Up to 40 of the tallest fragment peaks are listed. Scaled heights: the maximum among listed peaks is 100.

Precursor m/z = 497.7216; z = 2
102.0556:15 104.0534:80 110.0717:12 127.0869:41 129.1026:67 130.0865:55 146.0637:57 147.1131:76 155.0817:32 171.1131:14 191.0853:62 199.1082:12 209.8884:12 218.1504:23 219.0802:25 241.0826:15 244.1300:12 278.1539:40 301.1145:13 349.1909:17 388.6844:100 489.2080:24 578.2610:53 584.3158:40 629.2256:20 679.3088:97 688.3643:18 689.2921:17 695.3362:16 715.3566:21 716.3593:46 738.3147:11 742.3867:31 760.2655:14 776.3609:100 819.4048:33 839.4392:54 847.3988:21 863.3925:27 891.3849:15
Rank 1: MSPTGNEMK
Estimated probability: 0.99
PTMs: none | Elemental formula: C39H67N11O15S2 | Theoretical neutral mass: 993.4260 Da | Intensity explained: 60% | Order taken from the database: G5-E7
Peak assignments: 147.1131 y1; 278.1539 y2; 578.2610 y5; 679.3088 y6; 776.3609 y7; 388.6844 y7^2+; 863.3925 y8; 219.0802 b2; 129.1026 y1-H2O; 130.0865 y1-NH3; 191.0853 a2; 489.2080 precursor-NH3^2+; 171.1131 internal PT-CO; 199.1082 internal PT; 301.1145 internal GNE; 102.0556 immonium E; 104.0534 immonium M

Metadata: Sample organism: Homo sapiens. Sample conditions: material: stimulated saliva; extract: LysC and trypsin digest; method: nano-LC C18 reversed phase, Q Exactive HF, top12 DDA HCD. The proteins had been digested by trypsin. Precursor fragmentation: HCD.